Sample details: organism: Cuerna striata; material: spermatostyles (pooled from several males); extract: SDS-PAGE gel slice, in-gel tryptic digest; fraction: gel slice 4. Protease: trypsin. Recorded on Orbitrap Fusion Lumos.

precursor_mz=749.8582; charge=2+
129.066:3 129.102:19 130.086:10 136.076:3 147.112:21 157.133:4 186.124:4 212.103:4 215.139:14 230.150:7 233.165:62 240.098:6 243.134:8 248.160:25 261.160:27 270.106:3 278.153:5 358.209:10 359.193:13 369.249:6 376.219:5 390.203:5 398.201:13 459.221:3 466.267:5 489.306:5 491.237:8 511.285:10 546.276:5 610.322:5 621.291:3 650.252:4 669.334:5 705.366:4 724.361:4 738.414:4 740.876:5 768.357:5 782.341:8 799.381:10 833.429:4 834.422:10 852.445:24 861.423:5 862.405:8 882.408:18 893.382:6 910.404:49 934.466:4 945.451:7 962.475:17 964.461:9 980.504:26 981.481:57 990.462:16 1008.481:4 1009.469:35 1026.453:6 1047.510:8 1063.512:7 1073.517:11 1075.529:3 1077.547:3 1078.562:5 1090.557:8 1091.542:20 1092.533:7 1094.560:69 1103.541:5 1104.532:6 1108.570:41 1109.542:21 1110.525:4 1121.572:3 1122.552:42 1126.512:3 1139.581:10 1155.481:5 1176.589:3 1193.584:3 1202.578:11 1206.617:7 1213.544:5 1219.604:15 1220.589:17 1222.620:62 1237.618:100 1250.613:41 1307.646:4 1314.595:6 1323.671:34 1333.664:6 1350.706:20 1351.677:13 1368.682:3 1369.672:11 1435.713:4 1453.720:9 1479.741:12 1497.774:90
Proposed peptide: LATSDDKFEDVMK
Estimated probability: 0.90
Formula: C64H103N15O24S
Precursor mass error: -0.2 ppm
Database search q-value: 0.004
Precursor neutral mass: 1497.702 Da
Ion assignments: 147.112: y1, 278.153: y2, 621.291: y5, 768.357: y6, 1126.512: y9, 1213.544: y10, 1314.595: y11, 129.102: y1-H2O, 130.086: y1-NH3, 157.133: a2